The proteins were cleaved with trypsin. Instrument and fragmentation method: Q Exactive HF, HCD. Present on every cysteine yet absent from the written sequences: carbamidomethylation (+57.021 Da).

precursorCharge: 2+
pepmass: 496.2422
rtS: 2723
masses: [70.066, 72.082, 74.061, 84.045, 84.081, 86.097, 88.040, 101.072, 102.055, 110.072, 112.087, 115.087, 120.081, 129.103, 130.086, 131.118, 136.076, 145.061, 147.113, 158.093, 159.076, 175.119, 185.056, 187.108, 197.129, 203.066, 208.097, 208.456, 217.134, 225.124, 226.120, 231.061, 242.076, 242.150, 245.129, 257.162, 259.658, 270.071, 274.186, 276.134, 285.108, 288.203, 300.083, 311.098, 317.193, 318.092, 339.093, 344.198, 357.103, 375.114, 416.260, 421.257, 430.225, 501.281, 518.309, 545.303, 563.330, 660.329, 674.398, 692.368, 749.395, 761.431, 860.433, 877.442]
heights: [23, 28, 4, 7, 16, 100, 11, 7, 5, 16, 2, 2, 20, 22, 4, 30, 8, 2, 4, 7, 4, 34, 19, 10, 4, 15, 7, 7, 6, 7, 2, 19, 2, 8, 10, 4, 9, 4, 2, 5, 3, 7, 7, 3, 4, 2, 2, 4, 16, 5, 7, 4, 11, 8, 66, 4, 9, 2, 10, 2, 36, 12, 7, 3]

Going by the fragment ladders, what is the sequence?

The precursor ion at m/z 496.2422 carries charge 2+, so its neutral mass is 990.470 Da.

The y ladder begins at 19.018 (water plus a proton) and is read from the C-terminus:
y1 175.119: +156.101 = R
y2 274.186: +99.067 = V
y3 421.257: +147.071 = F
y4 518.309: +97.052 = P
y(n) 674.398: +156.089 = a gap that could be R, or G + V
y(n) 761.431: +87.033 = S
The whole peptide (MH+) lies 230.05 above the last y ion, matching perhaps D + D

In the b series, reading runs from the N-terminus and begins at a proton (1.007):
b2 231.061: +230.054 = perhaps D + D
b3 318.092: +87.031 = S
b4 375.114: +57.022 = G

From b 375.114, y 518.309 and the neutral mass: 99.06 = V

The steps fix [230.054 Da]SGVPFVR, where a mass stands for residues that they leave open.

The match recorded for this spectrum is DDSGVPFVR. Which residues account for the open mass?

DD weighs 230.054, for the gap of 230.054.
Calculated mass 990.477 Da; observed 990.470 Da.

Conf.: very high
Fragment assignments: y1 175.12, y2 274.19, y3 421.26, y4 518.31, y4++ 259.66, y6 674.40, y7 761.43, b2 231.06, b3 318.09, b4 375.11, y1-NH3 158.09, y2-NH3 257.16, y4-NH3 501.28, b3-H2O 300.08, b4-H2O 357.10, a1 88.04, a2 203.07, internal SG 145.06, internal VP 197.13, internal PF-CO 217.13, internal PF 245.13, internal VPF 344.20, P immonium 70.07, V immonium 72.08, R-NH3 immonium 112.09, F immonium 120.08